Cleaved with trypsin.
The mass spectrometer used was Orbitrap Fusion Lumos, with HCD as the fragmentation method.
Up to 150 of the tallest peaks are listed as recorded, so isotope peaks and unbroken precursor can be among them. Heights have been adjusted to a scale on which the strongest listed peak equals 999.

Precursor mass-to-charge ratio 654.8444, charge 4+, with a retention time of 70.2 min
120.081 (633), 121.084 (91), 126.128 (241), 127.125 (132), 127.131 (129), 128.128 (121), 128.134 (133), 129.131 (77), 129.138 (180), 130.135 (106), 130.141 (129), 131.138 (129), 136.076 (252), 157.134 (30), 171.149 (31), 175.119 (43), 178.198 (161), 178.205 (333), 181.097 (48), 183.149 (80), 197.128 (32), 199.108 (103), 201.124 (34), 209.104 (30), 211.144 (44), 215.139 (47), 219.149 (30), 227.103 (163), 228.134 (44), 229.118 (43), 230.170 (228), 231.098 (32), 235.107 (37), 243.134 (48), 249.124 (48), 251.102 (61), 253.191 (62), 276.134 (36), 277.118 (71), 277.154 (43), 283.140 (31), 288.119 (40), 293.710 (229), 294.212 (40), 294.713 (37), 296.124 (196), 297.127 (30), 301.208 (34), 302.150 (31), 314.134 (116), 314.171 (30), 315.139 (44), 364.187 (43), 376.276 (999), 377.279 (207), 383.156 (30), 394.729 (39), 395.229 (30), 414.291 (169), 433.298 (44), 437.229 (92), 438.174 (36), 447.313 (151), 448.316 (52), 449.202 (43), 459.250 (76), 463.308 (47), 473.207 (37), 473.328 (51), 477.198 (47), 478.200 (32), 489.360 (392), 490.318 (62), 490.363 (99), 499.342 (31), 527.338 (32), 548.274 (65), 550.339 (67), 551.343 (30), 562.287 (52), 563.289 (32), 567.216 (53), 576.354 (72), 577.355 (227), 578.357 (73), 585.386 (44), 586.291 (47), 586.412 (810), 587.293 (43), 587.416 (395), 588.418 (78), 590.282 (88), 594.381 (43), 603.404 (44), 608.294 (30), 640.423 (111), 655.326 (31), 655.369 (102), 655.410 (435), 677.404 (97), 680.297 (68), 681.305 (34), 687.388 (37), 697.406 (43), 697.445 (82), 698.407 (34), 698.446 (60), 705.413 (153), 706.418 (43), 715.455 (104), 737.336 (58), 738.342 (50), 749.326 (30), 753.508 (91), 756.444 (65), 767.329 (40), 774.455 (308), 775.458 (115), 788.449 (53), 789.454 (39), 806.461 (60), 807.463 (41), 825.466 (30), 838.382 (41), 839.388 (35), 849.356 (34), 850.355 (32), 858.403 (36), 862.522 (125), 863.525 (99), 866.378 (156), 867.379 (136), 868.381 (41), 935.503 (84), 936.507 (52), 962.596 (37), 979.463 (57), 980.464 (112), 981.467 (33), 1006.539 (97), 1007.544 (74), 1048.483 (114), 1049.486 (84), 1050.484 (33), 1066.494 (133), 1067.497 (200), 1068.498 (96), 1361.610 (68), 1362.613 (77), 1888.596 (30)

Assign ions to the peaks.
376.276 y1 +K[TMT6plex] | 489.360 y2 +L | 586.412 y3 +P | 293.710 y3(2+) | 715.455 y4 +E | 862.522 y5 +F | 437.229 b3 +WLH | 608.294 b5 +GN | 737.336 b6 +E | 866.378 b7 +E | 979.463 b8 +L | 1066.494 b9 +S | 697.445 y4-18 | 590.282 b5-18 | 849.356 b7-17 | 1048.483 b9-18 | 1361.610 b12-18 | 838.382 a7 | 183.149 internal PL-28 | 199.108 internal PE-28 | 201.124 internal LS | 211.144 internal PL | 215.139 internal EL-28 | 227.103 internal PE | 243.134 internal EL | 249.124 internal FE-28 | 251.102 internal SY | 277.118 internal FE | 277.154 internal YL | 296.124 internal SPE-18 | 314.134 internal SPE | 364.187 internal SYL | 438.174 internal HGNE | 477.198 internal PESY | 120.081 Imm-F | 136.076 Imm-Y | 230.170 cleaved tag | 126.128 reporter | 127.125 reporter | 127.131 reporter | 128.128 reporter | 128.134 reporter | 129.131 reporter | 129.138 reporter | 130.135 reporter | 130.141 reporter | 131.138 reporter | 121.084 Imm-F M+1 | 294.212 y3(2+) M+1 | 297.127 internal SPE-18 M+1 | 315.139 internal SPE M+1 | 377.279 y1 M+1 | 490.363 y2 M+1 | 587.416 y3 M+1 | 588.418 y3 M+2 | 698.446 y4-18 M+1 | 738.342 b6 M+1 | 839.388 a7 M+1 | 850.355 b7-17 M+1 | 863.525 y5 M+1 | 867.379 b7 M+1 | 868.381 b7 M+2 | 1049.486 b9-18 M+1 | 1050.484 b9-18 M+2 | 1362.613 b12-18 M+1

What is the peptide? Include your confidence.
1) WLHGNEELSPESYLVFEPLK[TMT6plex] | 0.99

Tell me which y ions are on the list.
y1, y2, y3, y4 and y5.

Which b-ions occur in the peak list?
b3, b5, b6, b7, b8 and b9.